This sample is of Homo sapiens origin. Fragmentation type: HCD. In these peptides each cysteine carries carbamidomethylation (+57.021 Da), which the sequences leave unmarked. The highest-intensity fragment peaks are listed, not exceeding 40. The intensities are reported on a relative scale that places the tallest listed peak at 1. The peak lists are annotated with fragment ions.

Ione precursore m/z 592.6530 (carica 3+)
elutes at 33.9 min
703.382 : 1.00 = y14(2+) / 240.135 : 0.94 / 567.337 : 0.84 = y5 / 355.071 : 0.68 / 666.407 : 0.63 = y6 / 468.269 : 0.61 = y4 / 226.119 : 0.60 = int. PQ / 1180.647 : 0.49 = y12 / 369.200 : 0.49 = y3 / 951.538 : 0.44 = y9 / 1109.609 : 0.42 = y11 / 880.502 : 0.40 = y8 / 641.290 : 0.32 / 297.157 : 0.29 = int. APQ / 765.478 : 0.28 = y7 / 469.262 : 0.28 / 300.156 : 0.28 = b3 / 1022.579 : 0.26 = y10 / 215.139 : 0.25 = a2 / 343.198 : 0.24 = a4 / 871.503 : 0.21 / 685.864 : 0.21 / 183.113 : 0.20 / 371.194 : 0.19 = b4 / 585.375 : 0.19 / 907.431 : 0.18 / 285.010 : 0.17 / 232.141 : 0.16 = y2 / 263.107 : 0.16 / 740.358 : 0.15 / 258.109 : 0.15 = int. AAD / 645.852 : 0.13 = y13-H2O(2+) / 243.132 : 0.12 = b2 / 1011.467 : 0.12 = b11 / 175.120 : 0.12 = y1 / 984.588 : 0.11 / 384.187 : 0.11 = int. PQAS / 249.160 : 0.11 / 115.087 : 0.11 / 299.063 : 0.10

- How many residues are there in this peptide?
  18 residues in total.

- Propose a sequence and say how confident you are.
  (ac)-LSGAPQASAADVVVVHGR
Certainty: high

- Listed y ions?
  y1, y2, y3, y4, y5, y6, y7, y8, y9, y10, y11, y12 and y14.